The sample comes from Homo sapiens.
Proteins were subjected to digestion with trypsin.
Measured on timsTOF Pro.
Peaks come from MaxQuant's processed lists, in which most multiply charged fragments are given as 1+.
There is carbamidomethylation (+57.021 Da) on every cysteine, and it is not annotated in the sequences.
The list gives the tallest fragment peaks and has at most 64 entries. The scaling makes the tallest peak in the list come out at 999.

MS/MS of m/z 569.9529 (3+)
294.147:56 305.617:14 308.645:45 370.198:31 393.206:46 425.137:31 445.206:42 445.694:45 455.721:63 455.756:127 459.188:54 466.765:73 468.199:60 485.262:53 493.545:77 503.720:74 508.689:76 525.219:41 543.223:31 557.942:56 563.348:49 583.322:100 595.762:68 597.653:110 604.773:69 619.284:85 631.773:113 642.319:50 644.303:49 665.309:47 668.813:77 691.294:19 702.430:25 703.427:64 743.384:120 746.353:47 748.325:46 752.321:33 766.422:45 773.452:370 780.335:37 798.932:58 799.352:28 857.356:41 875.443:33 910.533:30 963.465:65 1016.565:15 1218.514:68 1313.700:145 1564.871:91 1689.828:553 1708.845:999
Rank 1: EEHFPSAHATEILAR
Certainty: 0.90
Modifications: none; Chemical formula: C75H114N22O24; Error: -0.4 ppm; Matched intensity: 19%; Bond coverage: 4 of 14; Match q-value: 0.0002; Source protein: Calcium homeostasis modulator protein 2 (CALHM2, Q9HA72); Location: 145-159; Neutral mass: 1706.837 Da
Fragment matches: 773.452 y7, 455.756 y8++, 583.322 y11++, 543.223 b4, 468.199 b8++, 503.720 b9++, 525.219 b4-H2O, 780.335 b7-H2O, 1218.514 b11-H2O